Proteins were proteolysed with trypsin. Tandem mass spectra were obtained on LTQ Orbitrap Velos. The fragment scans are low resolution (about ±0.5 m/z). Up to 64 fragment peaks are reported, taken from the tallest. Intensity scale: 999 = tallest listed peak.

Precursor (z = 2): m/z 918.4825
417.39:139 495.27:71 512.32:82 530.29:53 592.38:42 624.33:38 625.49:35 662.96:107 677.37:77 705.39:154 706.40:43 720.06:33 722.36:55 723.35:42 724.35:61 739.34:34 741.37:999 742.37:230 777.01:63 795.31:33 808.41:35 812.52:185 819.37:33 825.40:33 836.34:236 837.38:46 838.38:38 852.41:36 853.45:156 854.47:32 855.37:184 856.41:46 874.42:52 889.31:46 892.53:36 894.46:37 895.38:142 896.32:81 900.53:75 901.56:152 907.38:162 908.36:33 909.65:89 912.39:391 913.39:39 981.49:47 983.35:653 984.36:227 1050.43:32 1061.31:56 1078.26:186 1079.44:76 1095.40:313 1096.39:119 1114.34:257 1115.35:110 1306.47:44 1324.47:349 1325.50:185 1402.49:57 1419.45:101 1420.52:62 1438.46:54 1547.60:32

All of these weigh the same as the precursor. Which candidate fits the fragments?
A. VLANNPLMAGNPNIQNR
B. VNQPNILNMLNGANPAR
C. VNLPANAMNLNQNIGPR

Chosen: A (VLANNPLMAGNPNIQNR). The b and y ions that match come to 21 for A, 1 for B and 2 for C.

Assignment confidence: 99%
Labelled peaks: 741.37: y6, 983.35: y9, 912.39: y8, 1324.47: y12, 1095.40: b11, 1114.34: y10, 836.34: b8-NH3, 742.37: y6 13C, 984.36: y9 13C, 1325.50: y12 13C, 812.52: y15++, 855.37: y7, 907.38: b9-NH3, 853.45: b8, 705.39: b7-NH3, 895.38: y8-NH3, 417.39: y3, 1096.39: b11 13C, 1115.35: y10 13C, 662.96: y12++, 1419.45: b14, 909.65: prec-H2O++, 512.32: b5 or y4-H2O, 896.32: y8-NH3 13C, 495.27: b5-NH3, 777.01: y14++, 1420.52: b14 13C, 724.35: y6-NH3, 722.36: b7, 530.29: y4, 981.49: b10, 856.41: y7 13C, 706.40: b7-NH3 13C, 592.38: b6-NH3, 913.39: y8 13C, 894.46: y8-H2O, 825.40: a8, 908.36: b9-NH3 13C, 1547.60: b15, 854.47: b8 13C